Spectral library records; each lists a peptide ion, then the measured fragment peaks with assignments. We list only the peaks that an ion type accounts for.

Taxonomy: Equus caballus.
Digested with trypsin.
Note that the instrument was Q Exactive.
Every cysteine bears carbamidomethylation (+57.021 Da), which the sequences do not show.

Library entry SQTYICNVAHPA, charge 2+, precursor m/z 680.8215
```
1) (101.07 m/z, 8) "imm(Q)"
2) (110.07 m/z, 65) "imm(H)"
3) (133.04 m/z, 12) "imm(C(cam))"
4) (136.08 m/z, 41) "imm(Y)"
5) (187.11 m/z, 47) "y2"
6) (199.07 m/z, 16) "b2-17"
7) (209.10 m/z, 16) "internal AH"
8) (216.10 m/z, 100) "b2"
9) (235.12 m/z, 10) "internal HP"
10) (237.12 m/z, 22) "internal TY-28"
11) (265.12 m/z, 14) "internal TY"
12) (275.08 m/z, 11) "internal CN"
13) (299.14 m/z, 39) "b3-18"
14) (300.12 m/z, 10) "b3-17"
15) (306.16 m/z, 15) "y3-18"
16) (317.15 m/z, 27) "b3"
17) (324.17 m/z, 26) "y3"
18) (374.15 m/z, 16) "internal CNV"
19) (395.20 m/z, 8) "y4"
20) (445.19 m/z, 13) "internal CNVA"
21) (462.20 m/z, 9) "b4-18"
22) (768.35 m/z, 16) "y7"
23) (881.43 m/z, 14) "y8"
24) (1044.49 m/z, 8) "y9"
25) (1145.53 m/z, 9) "y10"
```
Conf.: 0.99

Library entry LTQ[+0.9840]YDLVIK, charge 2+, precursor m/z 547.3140
```
1) (129.10 m/z, 100) "y1-18"
2) (130.09 m/z, 44) "y1-17"
3) (136.08 m/z, 58) "imm(Y)"
4) (147.11 m/z, 75) "y1"
5) (187.14 m/z, 66) "a2"
6) (197.13 m/z, 30) "b2-18"
7) (215.14 m/z, 29) "b2"
8) (260.20 m/z, 29) "y2"
9) (359.27 m/z, 12) "y3"
10) (392.18 m/z, 27) "internal YDL"
11) (408.14 m/z, 22) "internal Q[+0.9840]YD"
12) (491.25 m/z, 12) "internal YDLV"
13) (750.44 m/z, 21) "y6"
14) (879.48 m/z, 14) "y7"
15) (980.53 m/z, 12) "y8"
```
Conf.: 0.99

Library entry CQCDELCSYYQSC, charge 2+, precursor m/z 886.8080
```
1) (101.07 m/z, 10) "imm(Q)"
2) (133.04 m/z, 30) "a1"
3) (136.08 m/z, 100) "imm(Y)"
4) (179.05 m/z, 92) "y1"
5) (198.09 m/z, 11) "internal QS-18"
6) (216.10 m/z, 7) "internal QS"
7) (248.07 m/z, 13) "y2-18"
8) (266.08 m/z, 70) "y2"
9) (272.07 m/z, 8) "b2-17"
10) (274.12 m/z, 6) "internal LC"
11) (276.07 m/z, 7) "internal CD"
12) (289.10 m/z, 19) "b2"
13) (292.13 m/z, 22) "internal YQ"
14) (376.13 m/z, 19) "y3-18"
15) (377.11 m/z, 11) "y3-17"
16) (394.14 m/z, 8) "y3"
17) (405.11 m/z, 13) "internal CDE"
18) (449.13 m/z, 10) "b3"
19) (518.19 m/z, 8) "internal CDEL"
20) (564.15 m/z, 8) "b4"
21) (693.20 m/z, 16) "b5"
22) (806.28 m/z, 9) "b6"
```
Conf.: 0.99

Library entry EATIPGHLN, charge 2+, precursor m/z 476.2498
```
1) (102.06 m/z, 18) "a1"
2) (110.07 m/z, 100) "imm(H)"
3) (155.08 m/z, 25) "internal PG"
4) (173.09 m/z, 41) "a2"
5) (183.08 m/z, 32) "b2-18"
6) (195.09 m/z, 13) "internal GH"
7) (201.09 m/z, 27) "b2"
8) (223.16 m/z, 11) "internal HL-28"
9) (251.15 m/z, 22) "internal HL"
10) (269.14 m/z, 11) "y5(2+)"
11) (284.12 m/z, 35) "b3-18"
12) (292.14 m/z, 76) "internal PGH"
13) (302.13 m/z, 10) "b3"
14) (308.17 m/z, 7) "internal GHL"
15) (383.20 m/z, 21) "y3"
16) (405.22 m/z, 50) "internal IPGH"
17) (440.22 m/z, 9) "y4"
18) (520.25 m/z, 17) "y5-17"
19) (537.28 m/z, 75) "y5"
```
Conf.: 0.99